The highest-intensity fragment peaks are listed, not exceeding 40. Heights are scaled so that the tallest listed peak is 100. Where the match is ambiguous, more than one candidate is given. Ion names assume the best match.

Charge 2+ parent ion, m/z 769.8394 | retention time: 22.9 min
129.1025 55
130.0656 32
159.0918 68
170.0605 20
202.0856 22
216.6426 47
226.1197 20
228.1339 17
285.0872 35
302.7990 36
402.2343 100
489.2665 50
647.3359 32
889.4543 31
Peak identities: y4 (402.2343), y5 +S (489.2665), y7 +SA (647.3359), y1-H2O (129.1025), imm. W (159.0918)
Assignment: WDGSGGSSSASASPGTK
Probability: 60%
Also possible: -
Observed mass: 1537.664 Da

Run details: Conditions of this sample: material: conidial surface peptides (trypsin shaving); medium: potato dextrose agar. Digestion of the proteins employed trypsin. Run on Q Exactive HF.